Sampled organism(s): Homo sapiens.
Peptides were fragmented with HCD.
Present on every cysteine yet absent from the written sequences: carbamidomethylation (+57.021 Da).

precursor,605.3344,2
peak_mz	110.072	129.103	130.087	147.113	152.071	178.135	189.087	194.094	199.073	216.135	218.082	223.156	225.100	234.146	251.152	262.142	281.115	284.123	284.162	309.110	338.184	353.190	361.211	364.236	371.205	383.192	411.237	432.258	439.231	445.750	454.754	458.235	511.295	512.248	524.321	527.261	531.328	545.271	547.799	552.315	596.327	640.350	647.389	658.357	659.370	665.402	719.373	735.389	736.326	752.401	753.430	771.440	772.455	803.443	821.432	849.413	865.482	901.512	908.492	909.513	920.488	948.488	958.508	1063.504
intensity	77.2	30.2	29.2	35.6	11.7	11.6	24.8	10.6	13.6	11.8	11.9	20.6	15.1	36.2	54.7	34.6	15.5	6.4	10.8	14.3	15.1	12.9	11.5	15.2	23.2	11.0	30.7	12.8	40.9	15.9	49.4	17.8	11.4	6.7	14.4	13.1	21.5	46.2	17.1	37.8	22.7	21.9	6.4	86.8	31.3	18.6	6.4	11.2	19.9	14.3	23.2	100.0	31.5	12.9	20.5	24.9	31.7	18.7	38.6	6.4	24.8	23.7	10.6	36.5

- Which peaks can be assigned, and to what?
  [(147.113, "y1"), (234.146, "y2"), (371.205, "y3"), (458.235, "y4"), (545.271, "y5"), (658.357, "y6"), (771.440, "y7"), (908.492, "y8"), (454.754, "y8++"), (511.295, "y9++"), (189.087, "b2"), (439.231, "b4"), (552.315, "b5"), (665.402, "b6"), (129.103, "y1-H2O"), (130.087, "y1-NH3"), (216.135, "y2-H2O"), (353.190, "y3-H2O"), (527.261, "y5-H2O"), (640.350, "y6-H2O"), (753.430, "y7-H2O"), (445.750, "y8-H2O++"), (284.162, "b3-H2O"), (647.389, "b6-H2O"), (411.237, "b8-H2O++"), (958.508, "b9-H2O"), (524.321, "a5"), (596.327, "parent-H2O++"), (223.156, "int LH-CO"), (225.100, "int SH"), (251.152, "int LH"), (338.184, "int SLH"), (364.236, "int LHL"), (110.072, "immonium H")]

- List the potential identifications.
  TSLHLLSSHSK (99%)

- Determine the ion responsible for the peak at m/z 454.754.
  m/z 454.754 is labelled y8++, which refers to the last 8 residues (HLLSSHSK), charge 2+.